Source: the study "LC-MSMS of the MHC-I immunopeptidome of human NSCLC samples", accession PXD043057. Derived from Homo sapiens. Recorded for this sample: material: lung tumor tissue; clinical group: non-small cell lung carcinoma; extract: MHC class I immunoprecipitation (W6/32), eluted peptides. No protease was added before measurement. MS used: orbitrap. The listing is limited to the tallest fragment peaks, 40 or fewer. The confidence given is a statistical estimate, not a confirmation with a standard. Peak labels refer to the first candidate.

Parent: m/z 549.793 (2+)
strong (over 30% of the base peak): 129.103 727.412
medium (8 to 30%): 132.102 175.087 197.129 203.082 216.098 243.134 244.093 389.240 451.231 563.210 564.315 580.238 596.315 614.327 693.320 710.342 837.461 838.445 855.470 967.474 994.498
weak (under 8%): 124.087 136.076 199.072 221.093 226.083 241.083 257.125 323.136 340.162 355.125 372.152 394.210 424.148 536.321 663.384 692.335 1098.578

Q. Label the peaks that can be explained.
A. y1 = 132.102, b2 = 241.083, y2-H2O = 243.134, b3 = 355.125, y3 = 389.240, b5-NH3 = 580.238, b6-H2O = 692.335, b6-NH3 = 693.320, b6 = 710.342, b7 = 838.445, b8 = 967.474, precursor = 1098.578

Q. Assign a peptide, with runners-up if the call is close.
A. [Gln->pyro-Glu]-QENNKIKEL
Match confidence: 0.99

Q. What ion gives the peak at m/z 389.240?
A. m/z 389.240: y3, the last 3 residues (KEL), charge 1+.

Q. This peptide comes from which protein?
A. Filamin A-interacting protein 1-like (FILIP1L, Q4L180), residues 620 to 628.

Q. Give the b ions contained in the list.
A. b2, b3, b6, b7 and b8.